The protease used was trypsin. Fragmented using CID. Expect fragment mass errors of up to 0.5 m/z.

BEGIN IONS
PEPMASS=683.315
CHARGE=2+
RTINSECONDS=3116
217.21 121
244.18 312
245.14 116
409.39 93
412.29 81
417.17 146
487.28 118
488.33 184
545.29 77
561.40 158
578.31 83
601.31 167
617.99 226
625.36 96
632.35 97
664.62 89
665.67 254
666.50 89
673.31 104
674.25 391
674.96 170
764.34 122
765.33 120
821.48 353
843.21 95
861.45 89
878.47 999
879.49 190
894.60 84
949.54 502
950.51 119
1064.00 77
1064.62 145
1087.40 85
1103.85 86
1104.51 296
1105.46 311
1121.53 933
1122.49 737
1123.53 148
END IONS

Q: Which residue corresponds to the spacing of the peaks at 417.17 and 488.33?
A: For a gap of 71.16, the match is alanine (A), with residue mass 71.04.

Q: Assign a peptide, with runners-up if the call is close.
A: MLGDAGGYNGWPK
Estimated probability: 0.99
Alternatives: none in contention

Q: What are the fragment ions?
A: 217.21 -> a2, 244.18 -> y2, 245.14 -> b2, 412.29 -> y3-18, 417.17 -> b4, 487.28 -> y4, 488.33 -> b5, 545.29 -> b6, 561.40 -> y11^2, 601.31 -> y5, 617.99 -> y12^2, 674.25 -> precursor-18^2, 764.34 -> y6, 821.48 -> y7, 861.45 -> y8-17 or b9-18, 878.47 -> y8, 879.49 -> y8 isotope, 949.54 -> y9, 950.51 -> y9 isotope, 1064.62 -> y10, 1104.51 -> b11-18 or y11-17, 1105.46 -> b11-17, 1121.53 -> y11

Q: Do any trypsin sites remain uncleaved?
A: The peptide contains none.

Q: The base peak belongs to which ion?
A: The ion y8 accounts for m/z 878.47: the last 8 residues (GGYNGWPK), charge 1+.

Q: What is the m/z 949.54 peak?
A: mz=949.54; ion=y9; description=the last 9 residues (AGGYNGWPK), charge 1+